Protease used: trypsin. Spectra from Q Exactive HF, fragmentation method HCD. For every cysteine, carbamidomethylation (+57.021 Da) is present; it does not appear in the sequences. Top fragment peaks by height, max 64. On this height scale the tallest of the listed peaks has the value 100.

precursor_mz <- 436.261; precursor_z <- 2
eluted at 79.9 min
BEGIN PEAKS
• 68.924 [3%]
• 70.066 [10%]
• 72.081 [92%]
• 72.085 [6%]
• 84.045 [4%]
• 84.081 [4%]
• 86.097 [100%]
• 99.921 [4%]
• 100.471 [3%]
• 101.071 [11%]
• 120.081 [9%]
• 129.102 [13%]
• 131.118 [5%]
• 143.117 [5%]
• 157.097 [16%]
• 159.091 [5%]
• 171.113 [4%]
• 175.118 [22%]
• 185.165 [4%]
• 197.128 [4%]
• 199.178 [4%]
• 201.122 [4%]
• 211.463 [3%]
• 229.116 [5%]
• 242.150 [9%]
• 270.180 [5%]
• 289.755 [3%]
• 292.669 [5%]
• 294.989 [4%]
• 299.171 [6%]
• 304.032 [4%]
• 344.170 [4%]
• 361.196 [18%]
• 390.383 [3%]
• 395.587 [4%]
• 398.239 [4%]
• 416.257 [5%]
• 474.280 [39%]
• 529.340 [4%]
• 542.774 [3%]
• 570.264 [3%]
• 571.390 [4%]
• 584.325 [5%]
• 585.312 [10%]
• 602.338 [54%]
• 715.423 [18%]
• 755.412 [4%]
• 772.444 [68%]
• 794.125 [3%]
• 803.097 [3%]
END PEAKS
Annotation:
72.081  imm V
84.045  imm Q-NH3
86.097  imm L/I
101.071  imm Q
129.102  a2
143.117  internal-GL-CO
157.097  b2
159.091  imm W
171.113  internal-GL
175.118  y1
242.150  internal-LQ
270.180  b3
299.171  internal-GLQ
344.170  y2-NH3
361.196  y2
398.239  b4
474.280  y3
584.325  y4-H2O
585.312  y4-NH3
602.338  y4
715.423  y5
755.412  y6-NH3
772.444  y6
Interpretation: VGLQIWR
Conf.: 50%
Runners-up: VGIQIWR (confidence 50%)